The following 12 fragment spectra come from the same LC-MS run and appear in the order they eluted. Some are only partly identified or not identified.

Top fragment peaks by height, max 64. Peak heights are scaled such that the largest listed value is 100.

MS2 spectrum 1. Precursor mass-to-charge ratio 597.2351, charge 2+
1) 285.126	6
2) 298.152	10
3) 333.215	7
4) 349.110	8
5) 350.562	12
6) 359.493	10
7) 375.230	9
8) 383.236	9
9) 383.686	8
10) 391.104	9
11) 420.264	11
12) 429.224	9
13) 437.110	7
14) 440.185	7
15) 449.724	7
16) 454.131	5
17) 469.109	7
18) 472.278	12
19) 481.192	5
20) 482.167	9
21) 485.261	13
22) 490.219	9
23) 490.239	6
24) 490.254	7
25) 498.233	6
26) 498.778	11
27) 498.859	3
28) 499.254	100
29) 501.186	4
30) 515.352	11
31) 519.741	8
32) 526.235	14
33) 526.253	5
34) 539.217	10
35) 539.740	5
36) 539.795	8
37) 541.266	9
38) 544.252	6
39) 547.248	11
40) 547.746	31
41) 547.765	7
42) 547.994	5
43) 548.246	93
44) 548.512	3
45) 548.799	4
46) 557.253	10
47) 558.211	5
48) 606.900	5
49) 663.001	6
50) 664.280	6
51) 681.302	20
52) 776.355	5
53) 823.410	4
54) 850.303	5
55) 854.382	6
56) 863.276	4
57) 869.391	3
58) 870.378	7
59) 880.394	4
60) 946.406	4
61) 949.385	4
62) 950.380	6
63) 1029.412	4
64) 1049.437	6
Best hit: S[Phospho]RSGSS[Phospho]PEVK
Reliability: 50%
Competing matches: S[Phospho]RSGS[Phospho]SPEVK - 15%; S[Phospho]RS[Phospho]GSSPEVK - 10%; SRSGS[Phospho]S[Phospho]PEVK - 10%
The site of the modification is ambiguous.
Peak identities, taking the likeliest candidate: 375.230: y3, 472.278: y4, 548.246: parent-H3PO4++, 850.303: b8-H3PO4, 870.378: y8, 949.385: b9-H3PO4

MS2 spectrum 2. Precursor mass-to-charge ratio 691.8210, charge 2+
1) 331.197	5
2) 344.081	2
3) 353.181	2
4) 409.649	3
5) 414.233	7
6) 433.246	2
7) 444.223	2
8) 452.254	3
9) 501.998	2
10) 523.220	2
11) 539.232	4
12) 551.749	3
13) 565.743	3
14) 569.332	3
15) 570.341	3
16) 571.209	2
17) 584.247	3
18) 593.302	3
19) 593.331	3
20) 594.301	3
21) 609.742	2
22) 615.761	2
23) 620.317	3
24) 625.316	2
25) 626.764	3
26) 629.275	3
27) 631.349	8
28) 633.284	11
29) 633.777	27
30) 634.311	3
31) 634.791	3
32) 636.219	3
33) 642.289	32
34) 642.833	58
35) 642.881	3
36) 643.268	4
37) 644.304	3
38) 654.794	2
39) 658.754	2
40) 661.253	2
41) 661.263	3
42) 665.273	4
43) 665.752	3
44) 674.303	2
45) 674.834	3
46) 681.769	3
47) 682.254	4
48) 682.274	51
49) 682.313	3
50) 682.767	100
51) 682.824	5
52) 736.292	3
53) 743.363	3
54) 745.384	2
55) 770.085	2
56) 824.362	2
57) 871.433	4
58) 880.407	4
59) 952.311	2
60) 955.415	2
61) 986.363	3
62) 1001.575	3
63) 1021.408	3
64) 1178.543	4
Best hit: GRDVESVQT[Phospho]PSK
Reliability: 90%
Cleavages seen: 5 of 11
Peak identities: 331.197: y3, 414.233: y4-H3PO4, 642.833: parent-H3PO4++, 644.304: b6, 654.794: y11-NH3++, 682.824: parent-H2O++, 743.363: b7, 871.433: b8, 955.415: y8

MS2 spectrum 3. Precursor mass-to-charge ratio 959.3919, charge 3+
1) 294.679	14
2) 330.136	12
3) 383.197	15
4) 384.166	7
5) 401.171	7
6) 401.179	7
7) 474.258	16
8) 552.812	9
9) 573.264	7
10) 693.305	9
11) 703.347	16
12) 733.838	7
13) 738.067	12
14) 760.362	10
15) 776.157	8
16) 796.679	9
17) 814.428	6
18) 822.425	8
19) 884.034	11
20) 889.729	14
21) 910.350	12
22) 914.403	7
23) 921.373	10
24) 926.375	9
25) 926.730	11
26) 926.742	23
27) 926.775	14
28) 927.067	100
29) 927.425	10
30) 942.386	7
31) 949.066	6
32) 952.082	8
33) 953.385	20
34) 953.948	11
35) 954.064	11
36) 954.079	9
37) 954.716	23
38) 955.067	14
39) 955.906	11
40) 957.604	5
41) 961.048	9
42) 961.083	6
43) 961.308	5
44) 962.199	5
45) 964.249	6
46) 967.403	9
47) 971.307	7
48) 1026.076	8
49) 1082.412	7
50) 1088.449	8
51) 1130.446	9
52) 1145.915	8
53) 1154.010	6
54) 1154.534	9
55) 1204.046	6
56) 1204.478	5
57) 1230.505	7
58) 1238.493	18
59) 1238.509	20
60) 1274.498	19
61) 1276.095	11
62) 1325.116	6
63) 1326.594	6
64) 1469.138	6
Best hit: NNTAAETEDDES[Phospho]DGEDRGGGTSGSLRR
Reliability: 35%
Competing matches: NNTAAET[Phospho]EDDESDGEDRGGGTSGSLRR - 20%
The site of the modification is ambiguous.
Peak identities, taking the likeliest candidate: 294.679: y5++, 330.136: b3, 401.179: b4, 474.258: y10++, 760.362: y15++, 921.373: y26+++, 926.730: parent-H3PO4+++, 953.385: parent-H2O+++, 1154.010: y22-H3PO4++, 1238.493: y23++

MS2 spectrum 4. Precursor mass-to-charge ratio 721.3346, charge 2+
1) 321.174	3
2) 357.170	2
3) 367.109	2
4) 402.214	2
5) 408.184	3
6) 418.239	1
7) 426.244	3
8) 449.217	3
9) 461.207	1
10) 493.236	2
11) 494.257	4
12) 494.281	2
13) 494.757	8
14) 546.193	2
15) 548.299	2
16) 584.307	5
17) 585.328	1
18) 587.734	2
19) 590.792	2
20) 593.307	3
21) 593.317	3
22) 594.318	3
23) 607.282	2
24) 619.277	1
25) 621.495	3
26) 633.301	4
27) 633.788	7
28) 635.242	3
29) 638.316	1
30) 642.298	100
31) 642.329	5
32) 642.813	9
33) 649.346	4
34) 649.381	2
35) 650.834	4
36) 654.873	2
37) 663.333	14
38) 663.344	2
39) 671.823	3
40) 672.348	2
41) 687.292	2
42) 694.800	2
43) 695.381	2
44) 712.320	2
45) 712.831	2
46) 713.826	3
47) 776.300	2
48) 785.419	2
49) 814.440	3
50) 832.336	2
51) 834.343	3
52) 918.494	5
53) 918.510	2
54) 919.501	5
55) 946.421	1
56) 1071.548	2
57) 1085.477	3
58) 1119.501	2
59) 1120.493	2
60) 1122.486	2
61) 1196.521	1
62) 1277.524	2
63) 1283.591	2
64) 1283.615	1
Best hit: SAPTS[Phospho]PTATNISSK
Reliability: 90%
Cleavages seen: 6 of 13
Peak identities: 321.174: y3, 357.170: b4, 402.214: y8-H2O++, 494.257: y10-H3PO4++, 548.299: y5, 593.307: y12-H3PO4++, 633.301: y12-H2O++, 633.788: y12-NH3++, 635.242: internal PTS[Phospho]PTA, 642.298: y12++, 649.346: y6, 672.348: parent-H3PO4++, 712.320: parent-H2O++, 712.831: parent-NH3++, 918.494: y9, 919.501: y9 M+1, 1085.477: y10, 1277.524: b13-H2O, 1283.591: y12

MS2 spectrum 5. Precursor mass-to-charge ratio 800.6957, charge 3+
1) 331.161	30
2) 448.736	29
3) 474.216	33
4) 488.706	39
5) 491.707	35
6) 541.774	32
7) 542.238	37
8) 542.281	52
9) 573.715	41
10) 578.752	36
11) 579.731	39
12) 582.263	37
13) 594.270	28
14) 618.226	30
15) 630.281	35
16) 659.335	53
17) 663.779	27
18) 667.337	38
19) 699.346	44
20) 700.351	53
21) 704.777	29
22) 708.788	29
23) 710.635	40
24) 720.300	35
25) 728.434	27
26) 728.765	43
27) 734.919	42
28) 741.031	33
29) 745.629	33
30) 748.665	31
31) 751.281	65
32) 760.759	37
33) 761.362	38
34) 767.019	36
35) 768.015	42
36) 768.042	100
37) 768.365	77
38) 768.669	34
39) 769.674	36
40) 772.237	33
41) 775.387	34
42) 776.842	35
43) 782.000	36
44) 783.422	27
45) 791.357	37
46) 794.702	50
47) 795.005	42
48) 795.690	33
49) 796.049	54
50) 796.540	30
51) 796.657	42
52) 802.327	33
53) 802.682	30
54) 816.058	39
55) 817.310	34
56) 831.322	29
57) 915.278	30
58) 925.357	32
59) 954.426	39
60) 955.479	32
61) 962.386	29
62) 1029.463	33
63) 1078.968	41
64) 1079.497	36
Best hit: DKTESVTSGPMSPEGSPSKS[Phospho]PSK
Reliability: 50%
Competing matches: DKTESVTSGPMSPEGSPS[Phospho]KSPSK - 15%; DKTESVTSGPMSPEGS[Phospho]PSKSPSK - 15%; DKTESVTSGPMSPEGSPSKSPS[Phospho]K - 10%
The site of the modification is ambiguous.
Peak identities, taking the likeliest candidate: 474.216: b4, 541.774: y11-H3PO4++, 542.238: y10++, 699.346: y14-H3PO4++, 761.362: b7, 776.842: y15++, 795.005: parent-NH3+++, 954.426: y9, 1078.968: y21++

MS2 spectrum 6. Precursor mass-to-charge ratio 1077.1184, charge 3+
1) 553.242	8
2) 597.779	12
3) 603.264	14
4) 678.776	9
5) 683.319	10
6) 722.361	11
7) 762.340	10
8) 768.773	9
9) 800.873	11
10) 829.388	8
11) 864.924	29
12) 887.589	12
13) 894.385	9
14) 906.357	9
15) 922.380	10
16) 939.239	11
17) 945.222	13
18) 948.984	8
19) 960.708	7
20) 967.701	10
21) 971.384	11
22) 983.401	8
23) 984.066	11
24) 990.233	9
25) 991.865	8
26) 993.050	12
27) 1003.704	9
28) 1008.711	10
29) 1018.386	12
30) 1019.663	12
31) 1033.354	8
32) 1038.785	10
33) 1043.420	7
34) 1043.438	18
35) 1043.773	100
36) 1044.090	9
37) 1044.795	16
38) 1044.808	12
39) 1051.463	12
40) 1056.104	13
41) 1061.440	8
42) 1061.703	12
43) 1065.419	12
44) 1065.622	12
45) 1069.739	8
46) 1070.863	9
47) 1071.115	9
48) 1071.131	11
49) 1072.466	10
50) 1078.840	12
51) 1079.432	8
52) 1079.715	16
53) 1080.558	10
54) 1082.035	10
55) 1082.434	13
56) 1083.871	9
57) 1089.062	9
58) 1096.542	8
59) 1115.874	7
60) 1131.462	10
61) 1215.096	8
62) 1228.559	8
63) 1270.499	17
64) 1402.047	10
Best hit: S[Phospho]HM[Oxidation]SGS[Phospho]PGPGGSNTAPSTPVIGGSDKPGMEEK
Reliability: 25%
Competing matches: S[Phospho]HM[Oxidation]S[Phospho]GSPGPGGSNTAPSTPVIGGSDKPGMEEK - 5%; S[Phospho]HM[Oxidation]SGSPGPGGS[Phospho]NTAPSTPVIGGSDKPGMEEK - 5%; SHM[Oxidation]S[Phospho]GS[Phospho]PGPGGSNTAPSTPVIGGSDKPGMEEK - 5%
The site of the modification is ambiguous.
Peak identities, taking the likeliest candidate: 722.361: y14++, 864.924: y17++, 991.865: b20++, 1071.115: parent-H2O+++, 1270.499: b26++

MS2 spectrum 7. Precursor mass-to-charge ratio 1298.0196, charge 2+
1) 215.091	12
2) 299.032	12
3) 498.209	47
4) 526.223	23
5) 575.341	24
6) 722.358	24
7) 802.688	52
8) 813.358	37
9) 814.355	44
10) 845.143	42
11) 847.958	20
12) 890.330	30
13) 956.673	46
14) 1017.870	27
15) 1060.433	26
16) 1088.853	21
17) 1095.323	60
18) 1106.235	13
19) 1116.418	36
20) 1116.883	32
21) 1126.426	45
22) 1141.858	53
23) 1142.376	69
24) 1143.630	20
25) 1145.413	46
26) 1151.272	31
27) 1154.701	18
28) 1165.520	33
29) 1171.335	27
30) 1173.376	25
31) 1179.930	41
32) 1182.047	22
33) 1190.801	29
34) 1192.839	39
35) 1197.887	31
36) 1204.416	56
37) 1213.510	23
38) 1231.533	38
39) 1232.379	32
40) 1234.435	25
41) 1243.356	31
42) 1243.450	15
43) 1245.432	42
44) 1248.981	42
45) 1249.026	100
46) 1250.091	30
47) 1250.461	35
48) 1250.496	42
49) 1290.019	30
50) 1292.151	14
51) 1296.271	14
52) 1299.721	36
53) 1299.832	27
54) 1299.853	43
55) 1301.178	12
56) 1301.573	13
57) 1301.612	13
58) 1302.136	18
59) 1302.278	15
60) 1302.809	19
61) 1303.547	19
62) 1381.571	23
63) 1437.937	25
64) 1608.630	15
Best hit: unidentified

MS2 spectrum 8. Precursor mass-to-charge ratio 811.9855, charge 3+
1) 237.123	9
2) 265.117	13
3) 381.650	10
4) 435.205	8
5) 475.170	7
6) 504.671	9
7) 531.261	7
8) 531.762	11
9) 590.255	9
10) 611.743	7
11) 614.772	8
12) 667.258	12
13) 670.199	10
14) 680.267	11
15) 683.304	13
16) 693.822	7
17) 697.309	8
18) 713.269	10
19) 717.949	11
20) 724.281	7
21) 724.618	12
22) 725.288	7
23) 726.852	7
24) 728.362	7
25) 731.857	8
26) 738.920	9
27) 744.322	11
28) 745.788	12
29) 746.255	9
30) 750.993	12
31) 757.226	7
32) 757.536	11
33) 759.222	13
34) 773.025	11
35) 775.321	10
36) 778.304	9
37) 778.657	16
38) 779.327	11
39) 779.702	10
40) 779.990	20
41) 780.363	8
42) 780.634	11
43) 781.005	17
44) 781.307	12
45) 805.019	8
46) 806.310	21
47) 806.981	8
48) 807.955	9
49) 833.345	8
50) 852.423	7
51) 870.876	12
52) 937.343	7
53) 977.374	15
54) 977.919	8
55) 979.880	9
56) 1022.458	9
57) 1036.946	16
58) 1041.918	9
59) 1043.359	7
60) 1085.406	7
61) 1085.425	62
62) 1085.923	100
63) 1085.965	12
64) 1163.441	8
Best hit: TYSEC[Carbamidomethyl]EDGTY[Phospho]SPEISWHHR
Reliability: 45%
Competing matches: TYSEC[Carbamidomethyl]EDGTYS[Phospho]PEISWHHR - 40%
The site of the modification is ambiguous.
Peak identities, taking the likeliest candidate: 237.123: a2, 265.117: b2, 531.261: y8++, 775.321: y12++, 778.304: y18+++, 779.327: parent-H3PO4+++, 806.310: parent-NH3+++, 977.374: y15++, 1041.918: y16++, 1043.359: b9, 1085.425: y17++, 1085.923: y17++ M+1

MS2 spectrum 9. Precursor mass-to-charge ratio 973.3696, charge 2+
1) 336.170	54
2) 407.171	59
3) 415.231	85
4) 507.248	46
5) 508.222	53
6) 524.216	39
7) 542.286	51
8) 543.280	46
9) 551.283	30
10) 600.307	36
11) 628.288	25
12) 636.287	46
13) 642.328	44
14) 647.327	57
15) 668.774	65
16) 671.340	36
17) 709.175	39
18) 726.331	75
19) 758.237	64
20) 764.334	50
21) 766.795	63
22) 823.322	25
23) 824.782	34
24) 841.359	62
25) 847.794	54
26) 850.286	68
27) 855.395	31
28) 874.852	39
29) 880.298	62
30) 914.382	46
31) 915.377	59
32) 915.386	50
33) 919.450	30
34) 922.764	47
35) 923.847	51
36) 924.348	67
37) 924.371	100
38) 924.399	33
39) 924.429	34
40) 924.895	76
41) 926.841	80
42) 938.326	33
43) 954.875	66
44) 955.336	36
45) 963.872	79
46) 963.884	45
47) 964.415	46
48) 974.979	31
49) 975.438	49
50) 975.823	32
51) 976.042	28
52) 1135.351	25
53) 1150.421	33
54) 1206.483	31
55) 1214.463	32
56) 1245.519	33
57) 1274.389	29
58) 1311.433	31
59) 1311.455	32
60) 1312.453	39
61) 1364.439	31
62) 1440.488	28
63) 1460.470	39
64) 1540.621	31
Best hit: VFC[Carbamidomethyl]VEEEDS[Phospho]ESS[Phospho]LQK
Reliability: 45%
Competing matches: VFC[Carbamidomethyl]VEEEDS[Phospho]ES[Phospho]SLQK - 35%; VFC[Carbamidomethyl]VEEEDSES[Phospho]S[Phospho]LQK - 20%
The site of the modification is ambiguous.
Peak identities, taking the likeliest candidate: 407.171: b3, 764.334: b6, 850.286: y13++, 874.852: y14-H3PO4++, 924.371: parent-H3PO4++, 938.326: y7, 1206.483: b10-H3PO4, 1311.433: y10, 1440.488: y11, 1460.470: b12-H3PO4

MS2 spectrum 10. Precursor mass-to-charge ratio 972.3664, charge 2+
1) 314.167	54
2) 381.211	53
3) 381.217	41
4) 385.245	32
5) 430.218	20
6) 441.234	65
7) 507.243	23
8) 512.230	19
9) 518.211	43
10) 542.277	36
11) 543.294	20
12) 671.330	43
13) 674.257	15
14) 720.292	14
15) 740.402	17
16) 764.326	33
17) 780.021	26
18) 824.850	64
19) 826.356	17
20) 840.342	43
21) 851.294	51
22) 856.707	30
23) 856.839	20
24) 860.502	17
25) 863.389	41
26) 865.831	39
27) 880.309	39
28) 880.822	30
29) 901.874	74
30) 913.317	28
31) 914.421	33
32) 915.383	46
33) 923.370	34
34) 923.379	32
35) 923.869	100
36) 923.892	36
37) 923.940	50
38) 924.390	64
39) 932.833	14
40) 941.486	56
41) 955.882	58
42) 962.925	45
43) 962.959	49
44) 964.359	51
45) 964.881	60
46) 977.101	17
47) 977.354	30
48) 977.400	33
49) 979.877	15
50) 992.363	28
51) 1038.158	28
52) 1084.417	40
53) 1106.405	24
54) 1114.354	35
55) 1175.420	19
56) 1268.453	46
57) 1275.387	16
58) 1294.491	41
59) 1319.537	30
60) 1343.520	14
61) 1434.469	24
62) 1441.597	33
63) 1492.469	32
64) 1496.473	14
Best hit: ALEVEES[Phospho]NS[Phospho]EDEASFK
Reliability: 60%
Competing matches: ALEVEES[Phospho]NSEDEAS[Phospho]FK - 35%
The site of the modification is ambiguous.
Peak identities, taking the likeliest candidate: 314.167: b3, 381.211: y3, 542.277: b5, 671.330: b6, 880.309: y14++, 923.379: parent-H3PO4++, 992.363: y8, 1106.405: y9, 1175.420: y10-H3PO4, 1492.469: b12

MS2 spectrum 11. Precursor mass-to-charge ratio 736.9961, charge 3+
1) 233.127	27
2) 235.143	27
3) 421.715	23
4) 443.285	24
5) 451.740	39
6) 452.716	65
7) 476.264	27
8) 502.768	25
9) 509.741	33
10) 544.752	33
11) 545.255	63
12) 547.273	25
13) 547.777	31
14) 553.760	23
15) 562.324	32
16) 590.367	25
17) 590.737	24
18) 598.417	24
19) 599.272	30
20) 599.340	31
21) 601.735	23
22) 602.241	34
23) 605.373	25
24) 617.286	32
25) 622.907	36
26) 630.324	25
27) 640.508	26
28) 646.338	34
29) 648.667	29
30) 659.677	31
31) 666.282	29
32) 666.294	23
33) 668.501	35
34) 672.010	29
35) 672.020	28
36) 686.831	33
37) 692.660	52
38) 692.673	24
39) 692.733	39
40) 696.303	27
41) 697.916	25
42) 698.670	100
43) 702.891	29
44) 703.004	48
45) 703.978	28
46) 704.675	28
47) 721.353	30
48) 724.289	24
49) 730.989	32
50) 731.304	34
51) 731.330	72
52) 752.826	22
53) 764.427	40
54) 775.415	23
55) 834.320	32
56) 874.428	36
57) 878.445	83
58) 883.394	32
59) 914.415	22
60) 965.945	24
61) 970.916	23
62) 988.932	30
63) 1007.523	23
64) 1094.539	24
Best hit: RTPSLS[Phospho]S[Phospho]LNSQDSSIEISK
Reliability: 30%
Competing matches: RTPS[Phospho]LSS[Phospho]LNSQDSSIEISK - 15%; RT[Phospho]PSLSS[Phospho]LNSQDSSIEISK - 15%; RT[Phospho]PS[Phospho]LSSLNSQDSSIEISK - 5%
The site of the modification is ambiguous.
Peak identities, taking the likeliest candidate: 452.716: b8-H3PO4++, 476.264: y4, 509.741: b9-H3PO4++, 547.273: y10++, 547.777: y10++ M+1, 602.241: b10++, 617.286: b11-H3PO4++, 666.282: b11++, 730.989: parent-H2O+++, 731.330: parent-NH3+++, 878.445: y8

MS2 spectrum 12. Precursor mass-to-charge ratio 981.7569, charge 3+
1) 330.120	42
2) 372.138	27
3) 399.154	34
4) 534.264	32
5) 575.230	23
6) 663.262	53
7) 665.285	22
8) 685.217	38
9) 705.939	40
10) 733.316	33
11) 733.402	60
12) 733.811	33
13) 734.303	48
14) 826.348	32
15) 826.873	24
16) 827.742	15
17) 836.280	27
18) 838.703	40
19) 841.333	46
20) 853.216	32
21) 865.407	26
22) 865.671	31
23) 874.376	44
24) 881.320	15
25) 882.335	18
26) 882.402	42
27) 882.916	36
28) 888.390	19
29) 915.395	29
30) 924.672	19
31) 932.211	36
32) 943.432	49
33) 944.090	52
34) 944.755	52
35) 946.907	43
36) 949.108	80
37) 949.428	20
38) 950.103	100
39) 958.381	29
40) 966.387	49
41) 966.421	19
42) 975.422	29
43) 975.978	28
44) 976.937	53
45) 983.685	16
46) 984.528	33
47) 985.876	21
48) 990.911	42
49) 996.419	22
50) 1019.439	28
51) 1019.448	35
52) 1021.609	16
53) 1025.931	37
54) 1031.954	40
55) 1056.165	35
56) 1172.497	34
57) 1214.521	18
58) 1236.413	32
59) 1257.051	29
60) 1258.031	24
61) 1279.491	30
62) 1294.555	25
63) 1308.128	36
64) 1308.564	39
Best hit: AEETSS[Phospho]PVIGELWSPDQTAEAS[Phospho]HVSR
Reliability: 15%
Competing matches: AEETSSPVIGELWSPDQT[Phospho]AEAS[Phospho]HVSR - 10%; AEETSSPVIGELWS[Phospho]PDQTAEAS[Phospho]HVSR - 10%; AEETSS[Phospho]PVIGELWSPDQTAEASHVS[Phospho]R - 5%
The site of the modification is ambiguous.
Peak identities, taking the likeliest candidate: 534.264: y10-H3PO4++, 665.285: y5, 685.217: b6, 881.320: b8, 882.402: y15++, 946.907: y16++, 949.108: parent-H3PO4+++, 966.421: y17-H2O++, 975.422: y17++, 1019.439: y9-H2O, 1031.954: y18++, 1257.051: y22++

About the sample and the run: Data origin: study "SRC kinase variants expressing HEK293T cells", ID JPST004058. The biological material was derived from Homo sapiens. Sample conditions: strain: HEK293T; material: cell lysate; extract: TiO2 phosphopeptide enrichment; genotype: GFP only (control). Digested with trypsin.